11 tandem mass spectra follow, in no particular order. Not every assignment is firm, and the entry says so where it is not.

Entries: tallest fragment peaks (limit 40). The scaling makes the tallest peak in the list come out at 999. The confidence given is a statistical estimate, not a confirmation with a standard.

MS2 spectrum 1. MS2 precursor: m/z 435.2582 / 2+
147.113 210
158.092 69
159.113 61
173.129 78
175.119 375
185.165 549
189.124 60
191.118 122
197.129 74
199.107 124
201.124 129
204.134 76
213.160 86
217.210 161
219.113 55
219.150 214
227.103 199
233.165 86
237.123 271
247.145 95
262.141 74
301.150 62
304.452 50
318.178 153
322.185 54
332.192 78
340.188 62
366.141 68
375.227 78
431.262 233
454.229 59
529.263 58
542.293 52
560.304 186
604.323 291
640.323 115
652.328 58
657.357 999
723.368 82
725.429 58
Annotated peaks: 147.113: y1+ +K, 204.134: y2+ +G, 318.178: y3+ +N, 431.262: y4+ +L, 560.304: y5+ +E, 657.357: y6+ +P, 213.160: b2+ +VI, 301.150: y3-NH3+, 542.293: y5-H2O+, 185.165: a2+, 199.107: int PE-CO, 227.103: int PE, 340.188: int IPE, 454.229: int PELN
Likeliest peptide: VIPELNGK (0.95)
Molecular formula: C39H68N10O12; Theoretical neutral mass: 868.5018 Da; Matched intensity: 51%

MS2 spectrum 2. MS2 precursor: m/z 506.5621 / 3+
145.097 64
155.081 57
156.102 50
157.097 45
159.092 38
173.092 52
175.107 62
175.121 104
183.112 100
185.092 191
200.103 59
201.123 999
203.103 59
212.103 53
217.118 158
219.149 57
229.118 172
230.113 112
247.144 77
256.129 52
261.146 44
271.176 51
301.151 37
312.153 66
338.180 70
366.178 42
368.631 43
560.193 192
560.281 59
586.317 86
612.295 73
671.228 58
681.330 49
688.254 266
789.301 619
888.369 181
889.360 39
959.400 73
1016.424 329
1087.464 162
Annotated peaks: no ion series assigned
Likeliest peptide: none found

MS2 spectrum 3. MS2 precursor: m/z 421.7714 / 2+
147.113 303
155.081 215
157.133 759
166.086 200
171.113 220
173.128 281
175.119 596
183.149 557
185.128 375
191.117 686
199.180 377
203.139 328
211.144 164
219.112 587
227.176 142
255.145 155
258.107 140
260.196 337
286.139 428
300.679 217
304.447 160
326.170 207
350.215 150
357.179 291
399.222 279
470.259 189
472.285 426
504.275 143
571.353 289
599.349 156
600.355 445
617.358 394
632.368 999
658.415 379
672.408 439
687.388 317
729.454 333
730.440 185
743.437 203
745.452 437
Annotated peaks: 147.113: y1+ +K, 260.196: y2+ +L, 658.415: y6+, 729.454: y7+ +A, 185.128: b2+ +LA, 470.259: b5+ +ADV, 157.133: a2+
Likeliest peptide: LAADVILK (0.80)

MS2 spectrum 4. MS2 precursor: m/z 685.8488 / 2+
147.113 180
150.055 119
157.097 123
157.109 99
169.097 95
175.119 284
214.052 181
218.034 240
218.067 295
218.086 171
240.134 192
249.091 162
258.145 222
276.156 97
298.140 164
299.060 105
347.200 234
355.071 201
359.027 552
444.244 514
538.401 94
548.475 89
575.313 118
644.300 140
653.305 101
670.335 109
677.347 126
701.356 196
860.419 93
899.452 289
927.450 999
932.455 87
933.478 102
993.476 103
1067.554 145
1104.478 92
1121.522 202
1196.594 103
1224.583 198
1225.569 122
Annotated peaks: 147.113: y1+ +K, 276.156: y2+ +E, 444.244: y4+ +PA, 670.335: y6+ +PE, 701.356: b7+, 927.450: b9+ +PE, 1224.583: b12+ +PAE, 258.145: y2-H2O+, 653.305: y6-NH3+, 899.452: a9+, 1196.594: a12+, 298.140: int EPA
Likeliest peptide: RSPSVSSPEPAEK (0.85)
Molecular formula: C57H95N17O22; Theoretical neutral mass: 1369.6838 Da; Matched intensity: 41%

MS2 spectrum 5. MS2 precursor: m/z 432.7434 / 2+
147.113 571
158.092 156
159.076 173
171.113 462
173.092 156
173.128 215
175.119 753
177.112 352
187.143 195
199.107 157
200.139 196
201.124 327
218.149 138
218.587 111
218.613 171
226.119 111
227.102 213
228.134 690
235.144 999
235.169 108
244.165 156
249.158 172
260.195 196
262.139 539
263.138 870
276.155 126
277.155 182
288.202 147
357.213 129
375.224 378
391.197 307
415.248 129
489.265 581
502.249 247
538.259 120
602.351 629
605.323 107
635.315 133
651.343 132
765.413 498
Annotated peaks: 147.113: y1+ +K, 262.139: y2+ +D, 375.224: y3+ +L, 489.265: y4+ +N, 602.351: y5+ +I, 765.413: y6+ +Y, 263.138: b2+ +VY, 357.213: y3-H2O+, 235.144: a2+, 200.139: int IN-CO, 228.134: int IN, 249.158: int YI-CO, 277.155: int YI, 391.197: int YIN
Likeliest peptide: VYINLDK (0.95)
Molecular formula: C40H65N9O12; Theoretical neutral mass: 863.4753 Da; Matched intensity: 56%

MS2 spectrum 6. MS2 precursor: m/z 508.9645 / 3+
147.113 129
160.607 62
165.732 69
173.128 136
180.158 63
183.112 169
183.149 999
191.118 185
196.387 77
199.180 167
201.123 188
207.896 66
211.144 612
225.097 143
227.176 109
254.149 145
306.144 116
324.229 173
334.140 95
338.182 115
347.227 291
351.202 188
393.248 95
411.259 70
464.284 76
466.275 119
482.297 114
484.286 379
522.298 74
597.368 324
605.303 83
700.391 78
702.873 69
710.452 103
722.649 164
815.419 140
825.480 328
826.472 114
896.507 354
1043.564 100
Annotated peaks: 147.113: y1+ +K, 347.227: y3+ +SL, 484.286: y4+ +H, 597.368: y5+ +I, 710.452: y6+ +I, 825.480: y7+ +D, 896.507: y8+ +A, 522.298: y9++ +F, 211.144: b2+ +PL, 324.229: b3+ +L, 411.259: b4+ +S, 482.297: b5+ +A, 700.391: b7+ +FA, 815.419: b8+ +D, 466.275: y4-H2O+, 393.248: b4-H2O+, 464.284: b5-H2O+, 183.149: a2+, 173.128: int LS-CO, 183.112: int LS-H2O, 199.180: int LL-CO, 201.123: int LS, 225.097: int HS, 227.176: int LL, 306.144: int SAF, 334.140: int FAD, 338.182: int IHS
Likeliest peptide: PLLSAFADIIHSLK (0.90)
Molecular formula: C72H117N17O19; Theoretical neutral mass: 1523.8712 Da; Matched intensity: 80%

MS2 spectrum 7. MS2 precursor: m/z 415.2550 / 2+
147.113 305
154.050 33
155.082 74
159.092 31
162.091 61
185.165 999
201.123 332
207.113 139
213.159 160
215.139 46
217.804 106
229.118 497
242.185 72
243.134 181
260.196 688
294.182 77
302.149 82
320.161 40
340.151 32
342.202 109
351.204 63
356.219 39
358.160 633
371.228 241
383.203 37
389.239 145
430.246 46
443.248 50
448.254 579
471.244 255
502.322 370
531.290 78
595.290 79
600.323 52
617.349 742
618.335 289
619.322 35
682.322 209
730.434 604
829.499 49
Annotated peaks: 147.113: y1+ +K, 260.196: y2+ +L, 389.239: y3+ +E, 502.322: y4+ +L, 617.349: y5+ +D, 730.434: y6+ +L, 213.159: b2+ +VL, 242.185: y2-H2O+, 371.228: y3-H2O+, 600.323: y5-NH3+, 185.165: a2+, 829.499: precursor+, 201.123: int LD-CO, 215.139: int LE-CO, 229.118: int LD, 243.134: int LE, 340.151: int DLE-H2O, 342.202: int LDL, 356.219: int LEL, 358.160: int DLE, 471.244: int LDLE
Likeliest peptide: VLDLELK (0.98)
Molecular formula: C38H68N8O12; Theoretical neutral mass: 828.4957 Da; Matched intensity: 76%

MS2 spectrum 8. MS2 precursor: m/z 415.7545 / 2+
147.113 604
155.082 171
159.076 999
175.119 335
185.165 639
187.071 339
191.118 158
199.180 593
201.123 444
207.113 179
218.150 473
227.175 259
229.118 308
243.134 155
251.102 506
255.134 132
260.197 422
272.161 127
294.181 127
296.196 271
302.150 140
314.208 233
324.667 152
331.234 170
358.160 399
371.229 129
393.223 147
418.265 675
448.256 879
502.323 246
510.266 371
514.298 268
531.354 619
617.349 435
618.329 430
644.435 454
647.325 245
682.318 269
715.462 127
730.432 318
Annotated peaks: 147.113: y1+ +K, 260.197: y2+ +I, 331.234: y3+ +A, 531.354: y5+ +SL, 644.435: y6+ +I, 187.071: b2+ +DA, 314.208: y3-NH3+, 159.076: a2+, 272.161: a3+
Likeliest peptide: DAISLAIK (0.90)
Molecular formula: C37H67N9O12; Theoretical neutral mass: 829.4909 Da; Matched intensity: 28%

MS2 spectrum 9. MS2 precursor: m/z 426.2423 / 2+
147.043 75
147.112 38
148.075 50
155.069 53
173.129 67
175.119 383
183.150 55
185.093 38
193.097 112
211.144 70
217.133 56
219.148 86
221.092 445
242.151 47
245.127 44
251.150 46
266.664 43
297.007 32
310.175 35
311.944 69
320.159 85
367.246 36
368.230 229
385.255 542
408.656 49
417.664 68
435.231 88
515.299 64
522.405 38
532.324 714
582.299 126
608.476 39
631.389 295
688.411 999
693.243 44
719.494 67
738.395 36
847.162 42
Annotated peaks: 175.119: y1+ +R, 385.255: y3+ +PL, 532.324: y4+ +F, 266.664: y4++, 631.389: y5+ +V, 688.411: y6+ +G, 221.092: b2+ +YG, 320.159: b3+ +V, 367.246: y3-H2O+, 368.230: y3-NH3+, 515.299: y4-NH3+, 193.097: a2+, 183.150: int PL-CO, 211.144: int PL, 217.133: int FP-CO, 245.127: int FP
Likeliest peptide: YGVFPLR (0.80)

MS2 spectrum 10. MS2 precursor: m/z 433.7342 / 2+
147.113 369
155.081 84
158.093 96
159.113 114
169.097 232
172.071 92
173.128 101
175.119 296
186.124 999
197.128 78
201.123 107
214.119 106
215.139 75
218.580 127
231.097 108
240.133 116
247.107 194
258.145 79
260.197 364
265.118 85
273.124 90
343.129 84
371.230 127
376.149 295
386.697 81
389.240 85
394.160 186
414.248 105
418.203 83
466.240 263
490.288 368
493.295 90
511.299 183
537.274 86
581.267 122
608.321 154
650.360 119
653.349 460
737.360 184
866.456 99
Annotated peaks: 147.113: y1+ +K, 260.197: y2+ +I, 389.240: y3+ +E, 490.288: y4+ +T, 653.349: y5+ +Y, 214.119: b2+ +NV, 371.230: y3-H2O+, 186.124: a2+, 231.097: int TE, 247.107: int YT-H2O, 265.118: int YT, 376.149: int YTE-H2O, 394.160: int YTE
Likeliest peptide: NVYTEIK (0.90)
Molecular formula: C39H63N9O13; Theoretical neutral mass: 865.4545 Da; Matched intensity: 53%

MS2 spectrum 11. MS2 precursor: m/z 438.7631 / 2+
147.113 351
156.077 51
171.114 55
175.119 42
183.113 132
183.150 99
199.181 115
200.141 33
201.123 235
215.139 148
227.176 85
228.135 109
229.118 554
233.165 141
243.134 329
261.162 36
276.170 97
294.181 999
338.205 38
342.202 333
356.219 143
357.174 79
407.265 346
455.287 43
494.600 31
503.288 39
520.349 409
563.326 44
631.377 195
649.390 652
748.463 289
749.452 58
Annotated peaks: 147.113: y1+ +K, 294.181: y2+ +F, 407.265: y3+ +I, 520.349: y4+ +I, 649.390: y5+ +E, 748.463: y6+ +V, 228.135: b3+ +GAV, 357.174: b4+ +E, 276.170: y2-H2O+, 631.377: y5-H2O+, 200.141: a3+, 171.114: int AV, 199.181: int II-CO, 201.123: int VE-CO, 215.139: int EI-CO, 227.176: int II, 229.118: int VE, 243.134: int EI, 338.205: int EII-H2O, 342.202: int VEI, 356.219: int EII, 455.287: int VEII, 503.288: int EIIF
Likeliest peptide: GAVEIIFK (0.95)
Molecular formula: C42H69N9O11; Theoretical neutral mass: 875.5117 Da; Matched intensity: 90%

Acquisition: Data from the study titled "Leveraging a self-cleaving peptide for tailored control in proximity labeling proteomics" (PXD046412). organism=Homo sapiens. Protein cleavage by trypsin. Instrument of acquisition: Q Exactive HF. Peaks come from MaxQuant's processed lists, in which most multiply charged fragments are given as 1+.